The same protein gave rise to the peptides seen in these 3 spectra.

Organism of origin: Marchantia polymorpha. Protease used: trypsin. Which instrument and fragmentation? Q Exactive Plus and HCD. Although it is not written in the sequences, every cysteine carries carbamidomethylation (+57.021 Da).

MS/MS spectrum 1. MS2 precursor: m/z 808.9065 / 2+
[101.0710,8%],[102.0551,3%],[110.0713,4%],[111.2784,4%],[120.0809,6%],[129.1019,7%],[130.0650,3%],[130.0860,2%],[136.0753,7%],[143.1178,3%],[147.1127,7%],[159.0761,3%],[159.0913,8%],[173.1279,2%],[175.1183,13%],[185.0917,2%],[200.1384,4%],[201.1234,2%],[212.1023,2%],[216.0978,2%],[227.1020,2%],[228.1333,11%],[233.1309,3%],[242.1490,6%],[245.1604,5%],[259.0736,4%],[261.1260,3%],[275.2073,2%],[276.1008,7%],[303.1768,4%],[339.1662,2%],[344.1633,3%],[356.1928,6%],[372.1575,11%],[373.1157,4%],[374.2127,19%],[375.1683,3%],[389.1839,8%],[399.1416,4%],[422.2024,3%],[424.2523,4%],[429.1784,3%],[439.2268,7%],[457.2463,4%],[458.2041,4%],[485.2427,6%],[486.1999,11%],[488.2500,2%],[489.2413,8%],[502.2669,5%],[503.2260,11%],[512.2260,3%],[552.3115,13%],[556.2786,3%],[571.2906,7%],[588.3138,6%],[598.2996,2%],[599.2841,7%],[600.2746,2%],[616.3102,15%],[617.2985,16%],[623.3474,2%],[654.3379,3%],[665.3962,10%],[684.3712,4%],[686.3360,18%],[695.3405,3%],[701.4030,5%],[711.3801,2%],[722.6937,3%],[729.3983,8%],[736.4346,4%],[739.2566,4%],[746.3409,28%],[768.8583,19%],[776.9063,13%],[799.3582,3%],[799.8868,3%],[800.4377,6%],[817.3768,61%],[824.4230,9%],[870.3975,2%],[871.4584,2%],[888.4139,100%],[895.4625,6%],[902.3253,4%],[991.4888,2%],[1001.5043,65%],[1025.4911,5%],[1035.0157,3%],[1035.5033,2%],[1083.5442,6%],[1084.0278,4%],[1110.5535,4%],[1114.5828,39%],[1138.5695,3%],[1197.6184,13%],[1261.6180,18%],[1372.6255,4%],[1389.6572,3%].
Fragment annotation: 101.0710: imm Q; 102.0551: imm E; 175.1183: y1; 200.1384: a3; 228.1333: b3; 233.1309: internal M[+15.9949]L-CO; 242.1490: internal IQ; 261.1260: internal M[+15.9949]L; 276.1008: internal QM[+15.9949]; 303.1768: y2; 339.1662: b4-NH3; 356.1928: b4; 374.2127: y3; 389.1839: internal IQM[+15.9949]; 439.2268: b5-CH4SO; 486.1999: b5-NH3; 489.2413: y4; 502.2669: internal IQM[+15.9949]L; 503.2260: b5; 552.3115: b6-CH4SO; 588.3138: a6; 598.2996: b6-H2O; 599.2841: b6-NH3; 600.2746: y5-NH3; 616.3102: b6; 617.2985: y5; 665.3962: b7-CH4SO; 686.3360: y12-H2O(2+); 695.3405: y12(2+); 701.4030: a7; 711.3801: b7-H2O; 729.3983: b7; 736.4346: b8-CH4SO; 746.3409: y6; 776.9063: precursor-CH4SO(2+); 800.4377: b8; 817.3768: y7; 870.3975: y8-H2O; 888.4139: y8; 1001.5043: y9; 1110.5535: b11-H2O; 1114.5828: y10; 1197.6184: y11-CH4SO; 1261.6180: y11
Possible peptides:
1. GGIQM[+15.9949]LLAAEQDAQR	firm

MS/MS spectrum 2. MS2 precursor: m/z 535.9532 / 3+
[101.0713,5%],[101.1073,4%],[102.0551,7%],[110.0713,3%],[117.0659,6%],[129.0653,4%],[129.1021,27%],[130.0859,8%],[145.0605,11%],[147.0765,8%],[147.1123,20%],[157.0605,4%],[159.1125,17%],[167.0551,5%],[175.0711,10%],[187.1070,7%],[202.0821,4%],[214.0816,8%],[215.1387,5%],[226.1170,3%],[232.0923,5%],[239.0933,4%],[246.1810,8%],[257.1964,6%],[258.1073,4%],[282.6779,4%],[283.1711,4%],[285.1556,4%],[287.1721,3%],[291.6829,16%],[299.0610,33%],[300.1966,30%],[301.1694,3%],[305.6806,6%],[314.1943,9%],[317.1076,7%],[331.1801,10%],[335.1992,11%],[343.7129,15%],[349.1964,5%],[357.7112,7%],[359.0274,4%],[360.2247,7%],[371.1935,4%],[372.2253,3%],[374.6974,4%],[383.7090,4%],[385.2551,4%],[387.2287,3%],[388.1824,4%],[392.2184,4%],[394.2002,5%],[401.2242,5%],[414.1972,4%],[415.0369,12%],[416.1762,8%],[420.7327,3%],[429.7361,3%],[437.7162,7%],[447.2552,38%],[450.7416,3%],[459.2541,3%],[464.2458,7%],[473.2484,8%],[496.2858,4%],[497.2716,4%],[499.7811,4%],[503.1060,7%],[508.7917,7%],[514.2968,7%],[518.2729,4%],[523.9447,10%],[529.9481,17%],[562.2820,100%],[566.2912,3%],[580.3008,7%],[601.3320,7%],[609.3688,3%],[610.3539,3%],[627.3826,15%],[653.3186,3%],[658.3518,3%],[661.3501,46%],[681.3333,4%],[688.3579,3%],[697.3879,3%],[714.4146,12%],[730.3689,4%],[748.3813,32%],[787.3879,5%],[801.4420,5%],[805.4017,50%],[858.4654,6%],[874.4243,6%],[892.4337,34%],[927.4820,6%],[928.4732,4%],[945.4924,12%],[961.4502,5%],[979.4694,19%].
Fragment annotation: 101.0713: imm Q; 101.1073: a1; 102.0551: imm E; 117.0659: internal SG-CO; 129.1021: b2(2+); 130.0859: y1-NH3; 145.0605: internal SG; 147.0765: internal SS-CO; 147.1123: y1; 157.0605: internal SS-H2O; 159.1125: internal SV-CO; 175.0711: internal SS; 187.1070: internal SV; 202.0821: internal SN; 214.0816: internal SSG-H2O; 232.0923: internal SSG; 246.1810: y2; 257.1964: b2; 258.1073: internal QE; 305.6806: b5-NH3(2+); 314.1943: b5(2+); 317.1076: internal DSN; 331.1801: y6(2+); 349.1964: b6-NH3(2+); 357.7112: b6(2+); 360.2247: y3; 371.1935: internal QEL; 374.6974: y7(2+); 385.2551: b3; 392.2184: b7-H2O(2+); 394.2002: y8-H2O(2+); 401.2242: b7(2+); 416.1762: internal VDSN; 420.7327: b8-H2O(2+); 429.7361: b8(2+); 437.7162: y9-H2O(2+); 447.2552: y4; 464.2458: b9-H2O(2+); 473.2484: b9(2+); 496.2858: b4-H2O; 497.2716: b4-NH3; 514.2968: b4; 529.9481: precursor-H2O(3+); 562.2820: y5; 580.3008: b11(2+); 609.3688: b5-H2O; 610.3539: b5-NH3; 627.3826: b5; 661.3501: y6; 697.3879: b6-NH3; 714.4146: b6; 730.3689: b14(2+); 748.3813: y7; 787.3879: y8-H2O; 801.4420: b7; 805.4017: y8; 858.4654: b8; 874.4243: y9-H2O; 892.4337: y9; 927.4820: b9-H2O; 928.4732: b9-NH3; 945.4924: b9; 961.4502: y10-H2O; 979.4694: y10
Possible peptides:
1. KKQELSSGSVDSNVK	firm

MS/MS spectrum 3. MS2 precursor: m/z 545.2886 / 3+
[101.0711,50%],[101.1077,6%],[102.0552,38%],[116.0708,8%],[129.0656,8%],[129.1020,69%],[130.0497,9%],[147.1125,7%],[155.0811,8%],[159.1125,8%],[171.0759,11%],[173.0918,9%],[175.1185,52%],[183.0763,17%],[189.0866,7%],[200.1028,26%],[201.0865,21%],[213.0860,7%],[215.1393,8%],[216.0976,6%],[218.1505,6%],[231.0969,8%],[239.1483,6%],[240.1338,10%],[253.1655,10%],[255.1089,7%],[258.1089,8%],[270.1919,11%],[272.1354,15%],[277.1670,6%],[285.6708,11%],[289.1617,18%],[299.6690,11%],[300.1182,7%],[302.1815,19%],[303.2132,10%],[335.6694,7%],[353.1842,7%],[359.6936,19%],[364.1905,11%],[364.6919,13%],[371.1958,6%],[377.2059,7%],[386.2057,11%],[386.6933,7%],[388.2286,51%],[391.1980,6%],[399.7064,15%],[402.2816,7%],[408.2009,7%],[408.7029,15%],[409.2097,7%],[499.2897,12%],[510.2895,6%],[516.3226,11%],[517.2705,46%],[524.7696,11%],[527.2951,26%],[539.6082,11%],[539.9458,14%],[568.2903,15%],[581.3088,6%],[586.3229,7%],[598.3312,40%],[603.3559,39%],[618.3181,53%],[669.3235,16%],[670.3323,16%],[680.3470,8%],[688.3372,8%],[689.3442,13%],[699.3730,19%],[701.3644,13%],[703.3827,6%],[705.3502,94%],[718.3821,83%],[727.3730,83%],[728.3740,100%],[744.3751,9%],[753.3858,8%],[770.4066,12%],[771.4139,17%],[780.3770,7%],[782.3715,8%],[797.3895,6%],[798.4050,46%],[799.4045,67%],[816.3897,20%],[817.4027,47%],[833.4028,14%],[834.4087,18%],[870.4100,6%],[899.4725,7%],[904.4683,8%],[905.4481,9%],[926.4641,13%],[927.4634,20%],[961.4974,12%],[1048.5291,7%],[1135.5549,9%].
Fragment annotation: 101.0711: imm Q; 101.1077: a1; 102.0552: imm E; 175.1185: y1; 239.1483: b2-H2O; 240.1338: b2-NH3; 302.1815: y5(2+); 303.2132: y2; 359.6936: y6(2+); 386.2057: b3; 402.2816: y3; 409.2097: b8(2+); 499.2897: b4; 516.3226: y4; 524.7696: y10(2+); 539.6082: precursor-NH3(3+); 539.9458: precursor-NH3(3+) isotope; 568.2903: y11(2+); 586.3229: b5; 603.3559: y5; 680.3470: y13-H2O(2+); 689.3442: y13(2+); 701.3644: y6-NH3; 718.3821: y6; 744.3751: y14-H2O(2+); 753.3858: y14(2+); 799.4045: b8-H2O; 817.4027: b8; 904.4683: y8; 961.4974: y9; 1048.5291: y10; 1135.5549: y11
Possible peptides:
1. KQELSSGSVDSNVKR	firm
Likely interfering peptide: LRQEAEAQSTEVNR, charge 3, m/z 544.28; its peaks: 270.1919: b2; 289.1617: y2; 388.2286: y3; 517.2705: y4; 527.2951: b4; 598.3312: b5; 618.3181: y5; 705.3502: y6; 727.3730: b6; 798.4050: b7; 833.4028: y7; 926.4641: b8

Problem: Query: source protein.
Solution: V-type proton ATPase subunit G (AXG93_1988s1240, A0A176VVJ0).

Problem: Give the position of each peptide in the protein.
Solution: GGIQMLLAAEQDAQR (5-19), KKQELSSGSVDSNVK (56-70), KQELSSGSVDSNVKR (57-71).

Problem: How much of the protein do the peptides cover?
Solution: A total of 31 of 107 residues (29%).